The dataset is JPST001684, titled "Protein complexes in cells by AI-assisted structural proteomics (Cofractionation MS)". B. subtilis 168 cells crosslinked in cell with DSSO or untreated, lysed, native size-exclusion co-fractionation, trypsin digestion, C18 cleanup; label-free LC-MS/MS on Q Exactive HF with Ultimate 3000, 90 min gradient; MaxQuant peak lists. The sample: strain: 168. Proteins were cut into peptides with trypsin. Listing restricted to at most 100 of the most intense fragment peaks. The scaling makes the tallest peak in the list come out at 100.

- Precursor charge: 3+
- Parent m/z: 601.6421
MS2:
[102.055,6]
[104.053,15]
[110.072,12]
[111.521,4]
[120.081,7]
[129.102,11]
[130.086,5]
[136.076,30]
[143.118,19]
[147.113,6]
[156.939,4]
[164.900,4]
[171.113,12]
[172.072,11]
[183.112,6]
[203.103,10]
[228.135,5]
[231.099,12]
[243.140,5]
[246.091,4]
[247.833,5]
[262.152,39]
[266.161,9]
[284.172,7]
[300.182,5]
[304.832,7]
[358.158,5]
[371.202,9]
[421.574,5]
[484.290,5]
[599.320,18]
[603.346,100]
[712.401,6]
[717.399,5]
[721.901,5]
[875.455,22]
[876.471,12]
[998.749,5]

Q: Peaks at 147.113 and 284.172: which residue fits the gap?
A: The observed gap, 137.059, agrees with the residue mass of histidine (H), 137.059.

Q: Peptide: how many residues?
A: A total of 16 residues.

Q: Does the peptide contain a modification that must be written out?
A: Nope.

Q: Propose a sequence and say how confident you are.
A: LGINGENMVYLDLSHK, probability 99%

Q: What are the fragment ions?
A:
- 136.076: immonium Y
- 875.455: y7
- 143.118: a2
- 599.320: y5
- 104.053: immonium M
- 110.072: immonium H
- 171.113: b2
- 129.102: y1-H2O
- 266.161: y2-H2O
- 371.202: y3
- 284.172: y2
- 147.113: y1
- 712.401: y6
- 102.055: immonium E
- 484.290: y4
- 130.086: y1-NH3